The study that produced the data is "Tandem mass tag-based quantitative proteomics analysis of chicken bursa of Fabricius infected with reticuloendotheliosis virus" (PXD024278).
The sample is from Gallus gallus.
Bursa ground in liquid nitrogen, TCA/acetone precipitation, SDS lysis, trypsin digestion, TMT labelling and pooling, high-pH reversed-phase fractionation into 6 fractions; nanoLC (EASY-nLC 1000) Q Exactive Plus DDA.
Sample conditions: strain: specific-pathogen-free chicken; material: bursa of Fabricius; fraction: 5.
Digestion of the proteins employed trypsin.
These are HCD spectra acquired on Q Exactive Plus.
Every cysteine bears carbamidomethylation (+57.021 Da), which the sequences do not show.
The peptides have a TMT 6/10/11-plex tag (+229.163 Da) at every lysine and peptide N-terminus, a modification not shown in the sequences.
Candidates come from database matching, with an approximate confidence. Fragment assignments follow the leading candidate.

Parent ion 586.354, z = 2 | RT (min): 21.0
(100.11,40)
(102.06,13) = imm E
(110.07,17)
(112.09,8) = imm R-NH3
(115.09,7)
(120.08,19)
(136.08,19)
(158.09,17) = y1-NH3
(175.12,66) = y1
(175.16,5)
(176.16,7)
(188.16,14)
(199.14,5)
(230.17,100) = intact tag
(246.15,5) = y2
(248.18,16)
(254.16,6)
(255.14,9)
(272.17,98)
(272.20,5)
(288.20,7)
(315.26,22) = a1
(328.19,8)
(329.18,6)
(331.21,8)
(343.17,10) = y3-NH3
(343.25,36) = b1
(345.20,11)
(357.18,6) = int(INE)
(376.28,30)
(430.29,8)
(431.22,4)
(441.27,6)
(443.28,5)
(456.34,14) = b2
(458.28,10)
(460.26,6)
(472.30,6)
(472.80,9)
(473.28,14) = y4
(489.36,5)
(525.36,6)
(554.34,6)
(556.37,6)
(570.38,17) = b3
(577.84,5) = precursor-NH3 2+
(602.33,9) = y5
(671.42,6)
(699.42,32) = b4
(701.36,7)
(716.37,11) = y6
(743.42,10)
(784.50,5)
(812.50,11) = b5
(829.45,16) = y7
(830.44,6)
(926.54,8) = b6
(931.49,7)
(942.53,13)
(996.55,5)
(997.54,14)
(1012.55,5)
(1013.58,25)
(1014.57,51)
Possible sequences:
  LINELNAR (high, 99%)
Modified residues: only the fixed ones | Monoisotopic mass: 1170.6924 Da | Matched intensity: 43% | Organism: Gallus gallus | Measured neutral mass: 1170.693 Da